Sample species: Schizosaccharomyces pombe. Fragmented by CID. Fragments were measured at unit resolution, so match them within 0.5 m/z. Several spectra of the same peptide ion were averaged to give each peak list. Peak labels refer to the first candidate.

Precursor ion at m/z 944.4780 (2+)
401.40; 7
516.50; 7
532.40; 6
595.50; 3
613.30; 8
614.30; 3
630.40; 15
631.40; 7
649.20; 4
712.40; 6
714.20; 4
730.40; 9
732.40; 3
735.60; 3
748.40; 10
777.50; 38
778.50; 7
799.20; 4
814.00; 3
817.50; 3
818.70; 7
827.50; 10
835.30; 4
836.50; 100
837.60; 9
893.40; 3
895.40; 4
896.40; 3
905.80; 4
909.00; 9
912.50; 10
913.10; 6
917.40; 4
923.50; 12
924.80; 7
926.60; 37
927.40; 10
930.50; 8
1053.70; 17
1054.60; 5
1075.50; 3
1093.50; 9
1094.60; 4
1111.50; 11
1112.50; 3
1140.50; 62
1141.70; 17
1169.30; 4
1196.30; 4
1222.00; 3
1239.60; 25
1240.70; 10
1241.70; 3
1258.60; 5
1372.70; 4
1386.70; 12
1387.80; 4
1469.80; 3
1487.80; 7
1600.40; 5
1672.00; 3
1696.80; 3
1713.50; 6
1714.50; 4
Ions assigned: y4 (516.50), y5 +N (630.40), y6 +F (777.50), y8 +LY (1053.70), y9 +S (1140.50), y10 +V (1239.60), y11 +F (1386.70), y14 +PST (1672.00), y14^2 (836.50), b6 (649.20), b7 +V (748.40), b8 +S (835.30), b10 +LY (1111.50), b11 +F (1258.60), b12 +N (1372.70), y5-NH3 (613.30), y7-NH3 (923.50), y14-H2O^2 (827.50), b7-H2O (730.40), b8-H2O (817.50), b9-H2O (930.50), b10-H2O (1093.50), b15-NH3 (1696.80), y5-NH3 isotope (614.30), y6 isotope (778.50), y8 isotope (1054.60), b10-H2O isotope (1094.60), b10 isotope (1112.50), y9 isotope (1141.70), y11 isotope (1387.80)
Possible identities:
* SEPSTFVSLYFNDILR 99%
Modified residues: none | Molecular formula: C87H130N20O27 | Calculated monoisotopic mass: 1886.9414 Da | Backbone bonds with an ion: 8 of 15 | Protein: Acetyl-CoA carboxylase (cut6, P78820) | Location: 1001-1016 | Species: Schizosaccharomyces pombe | Residues the ladder does not order: S1-E2, P3-T5, L9-Y10, D13-R16